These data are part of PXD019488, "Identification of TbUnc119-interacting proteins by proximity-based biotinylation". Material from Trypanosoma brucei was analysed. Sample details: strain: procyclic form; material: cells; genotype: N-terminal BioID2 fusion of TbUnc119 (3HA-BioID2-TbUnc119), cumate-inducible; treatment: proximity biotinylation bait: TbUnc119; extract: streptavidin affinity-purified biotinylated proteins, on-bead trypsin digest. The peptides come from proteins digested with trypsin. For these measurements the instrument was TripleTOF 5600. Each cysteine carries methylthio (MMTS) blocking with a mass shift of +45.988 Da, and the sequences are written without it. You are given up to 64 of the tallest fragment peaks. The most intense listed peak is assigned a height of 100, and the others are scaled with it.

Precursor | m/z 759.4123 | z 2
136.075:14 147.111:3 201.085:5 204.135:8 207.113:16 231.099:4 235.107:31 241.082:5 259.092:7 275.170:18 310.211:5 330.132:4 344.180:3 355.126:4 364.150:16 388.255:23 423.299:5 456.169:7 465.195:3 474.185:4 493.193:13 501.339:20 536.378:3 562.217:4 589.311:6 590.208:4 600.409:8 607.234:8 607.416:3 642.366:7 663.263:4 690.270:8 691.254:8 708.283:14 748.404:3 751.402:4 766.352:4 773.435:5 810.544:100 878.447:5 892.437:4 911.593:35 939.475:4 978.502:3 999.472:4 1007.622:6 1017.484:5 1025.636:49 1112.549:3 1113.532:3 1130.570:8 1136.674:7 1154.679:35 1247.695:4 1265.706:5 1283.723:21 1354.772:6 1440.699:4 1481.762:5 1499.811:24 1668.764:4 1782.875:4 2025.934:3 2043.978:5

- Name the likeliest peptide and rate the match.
  YAEENTPLVILAGK
Confidence in the match: high
Lower-ranked matches: none

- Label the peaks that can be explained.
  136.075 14 imm. Y
147.111 3 y1
201.085 5 int(AE)
204.135 8 y2
207.113 16 a2
231.099 4 int(EE-CO)
235.107 31 b2
241.082 5 int(EE-H2O)
259.092 7 int(EE)
275.170 18 y3
310.211 5 int(PLV)
330.132 4 int(AEE)
344.180 3 ?
355.126 4 ?
364.150 16 b3
388.255 23 y4
423.299 5 int(PLVI)
456.169 7 ?
465.195 3 a4
474.185 4 int(EENT)
493.193 13 b4
501.339 20 y5
536.378 3 int(PLVIL)
562.217 4 ?
589.311 6 ?
590.208 4 b5-NH3
600.409 8 y6
607.234 8 b5
607.416 3 int(PLVILA)
642.366 7 y12++
663.263 4 ?
690.270 8 b6-H2O
691.254 8 b6-NH3
708.283 14 b6
748.404 3 ?
751.402 4 ?
766.352 4 ?
773.435 5 ?
810.544 100 y8
878.447 5 ?
892.437 4 ?
911.593 35 y9
939.475 4 ?
978.502 3 ?
999.472 4 b9-H2O
1007.622 6 y10-H2O
1017.484 5 b9
1025.636 49 y10
1112.549 3 b10-H2O
1113.532 3 b10-NH3
1130.570 8 b10
1136.674 7 y11-H2O
1154.679 35 y11
1247.695 4 ?
1265.706 5 y12-H2O
1283.723 21 y12
1354.772 6 y13
1440.699 4 ?
1481.762 5 ?
1499.811 24 ?
1668.764 4 ?
1782.875 4 ?
2025.934 3 ?
2043.978 5 ?